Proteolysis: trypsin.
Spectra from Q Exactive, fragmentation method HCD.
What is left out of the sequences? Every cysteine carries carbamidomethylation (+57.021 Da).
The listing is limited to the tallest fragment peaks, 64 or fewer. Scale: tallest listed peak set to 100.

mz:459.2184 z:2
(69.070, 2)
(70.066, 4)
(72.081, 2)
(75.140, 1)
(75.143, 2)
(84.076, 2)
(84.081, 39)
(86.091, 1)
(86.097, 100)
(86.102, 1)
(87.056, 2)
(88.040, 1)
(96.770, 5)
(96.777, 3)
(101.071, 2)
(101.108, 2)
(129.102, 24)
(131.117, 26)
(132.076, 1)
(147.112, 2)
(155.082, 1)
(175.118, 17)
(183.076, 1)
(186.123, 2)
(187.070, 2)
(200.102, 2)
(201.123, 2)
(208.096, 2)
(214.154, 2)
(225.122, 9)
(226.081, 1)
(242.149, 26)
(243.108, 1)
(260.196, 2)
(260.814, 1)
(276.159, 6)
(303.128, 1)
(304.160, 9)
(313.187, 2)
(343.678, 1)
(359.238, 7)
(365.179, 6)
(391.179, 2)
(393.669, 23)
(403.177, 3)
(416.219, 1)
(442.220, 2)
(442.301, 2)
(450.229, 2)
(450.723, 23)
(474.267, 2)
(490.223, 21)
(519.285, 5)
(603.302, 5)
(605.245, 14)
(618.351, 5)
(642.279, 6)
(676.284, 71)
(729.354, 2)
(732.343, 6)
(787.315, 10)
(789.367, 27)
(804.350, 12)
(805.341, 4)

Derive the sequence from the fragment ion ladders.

Precursor record: m/z 459.2184 | charge 2+ | neutral mass 916.422 Da.

With water plus a proton (19.018) as the starting point, the y ladder from the C-terminus reads:
y1 175.118: +156.100 = R
y2 304.160: +129.042 = E
y ion 490.223: +186.063 = a gap, perhaps W, or A + D, or E + G
y ion 605.245: +115.022 = D
y ion 676.284: +71.039 = A
y ion 804.350: +128.066 = Q
The whole peptide (MH+) lies 113.08 above the last y ion, matching L/I

Here is the b series, read from the N-terminus and starting from a proton (1.007):
b2 242.149: +241.142 = a gap, perhaps L/I + Q
b3 313.187: +71.038 = A

These steps get as far as LQAD<186.063>ER, leaving the gaps open. I and L are not distinguished.

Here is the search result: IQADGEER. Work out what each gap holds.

186.063: GE, 186.064 by calculation
Peptide mass: 916.425 Da (calculated).

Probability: 0.99
Peak annotations:
175.118 → y1
304.160 → y2
490.223 → y4
605.245 → y5
303.128 → y5²⁺
676.284 → y6
804.350 → y7
242.149 → b2
313.187 → b3
787.315 → y7-NH3
393.669 → y7-H2O²⁺
225.122 → b2-NH3
214.154 → a2
187.070 → int(AD)
200.102 → int(QA)
86.097 → L/I immonium
88.040 → D immonium
101.071 → Q immonium
Looks chimeric with: KGEEDLAR, 2+, precursor 459.24. Ions: b2 186.123, y3 359.238, y4 474.267, y5 603.302, y7 789.367